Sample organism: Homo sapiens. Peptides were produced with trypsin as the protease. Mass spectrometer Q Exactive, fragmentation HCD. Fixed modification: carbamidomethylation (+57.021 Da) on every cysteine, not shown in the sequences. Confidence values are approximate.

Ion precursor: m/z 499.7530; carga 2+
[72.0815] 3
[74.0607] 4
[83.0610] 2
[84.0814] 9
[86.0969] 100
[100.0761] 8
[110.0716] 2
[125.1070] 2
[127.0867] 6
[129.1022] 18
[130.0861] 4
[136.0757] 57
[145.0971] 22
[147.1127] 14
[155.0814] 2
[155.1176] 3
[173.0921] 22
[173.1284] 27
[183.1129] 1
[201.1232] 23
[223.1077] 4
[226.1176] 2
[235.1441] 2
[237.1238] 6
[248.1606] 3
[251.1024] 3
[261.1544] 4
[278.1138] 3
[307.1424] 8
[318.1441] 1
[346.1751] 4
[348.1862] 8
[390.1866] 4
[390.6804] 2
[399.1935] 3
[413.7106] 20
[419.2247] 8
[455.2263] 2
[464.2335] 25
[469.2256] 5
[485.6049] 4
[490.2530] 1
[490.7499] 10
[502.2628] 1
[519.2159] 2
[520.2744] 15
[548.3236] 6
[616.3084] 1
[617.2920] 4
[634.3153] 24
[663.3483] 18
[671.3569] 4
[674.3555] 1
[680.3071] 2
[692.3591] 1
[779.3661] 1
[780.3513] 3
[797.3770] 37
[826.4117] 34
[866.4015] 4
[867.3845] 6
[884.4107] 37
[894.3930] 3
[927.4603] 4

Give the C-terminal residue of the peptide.
It is lysine (K).

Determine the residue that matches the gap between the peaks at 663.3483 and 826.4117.
Spacing 163.0634 -> tyrosine (Y), residue mass 163.0633.

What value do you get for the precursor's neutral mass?
First m/z − 1.00728, then × 2: 997.491 Da.

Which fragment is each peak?
m/z 147.1127: y1 +K
m/z 307.1424: y2 +C
m/z 548.3236: y4 +KL
m/z 663.3483: y5 +D
m/z 826.4117: y6 +Y
m/z 413.7106: y6²⁺
m/z 927.4603: y7 +T
m/z 464.2335: y7²⁺
m/z 173.0921: b2 +AT
m/z 692.3591: b6
m/z 129.1022: y1-H2O
m/z 130.0861: y1-NH3
m/z 455.2263: y7-H2O²⁺
m/z 155.0814: b2-H2O
m/z 318.1441: b3-H2O
m/z 674.3555: b6-H2O
m/z 145.0971: a2
m/z 490.7499: precursor-H2O²⁺
m/z 74.0607: immonium T
m/z 84.0814: immonium K-NH3
m/z 86.0969: immonium L/I
m/z 136.0757: immonium Y

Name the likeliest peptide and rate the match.
ATYDKLCK - 95%
Probably co-isolated: LSYNTASNK, charge 2, m/z 499.25; its peaks: b2 201.1232, y2 261.1544, y3 348.1862, y4 419.2247, y5 520.2744, y6 634.3153, y7 797.3770, y8 884.4107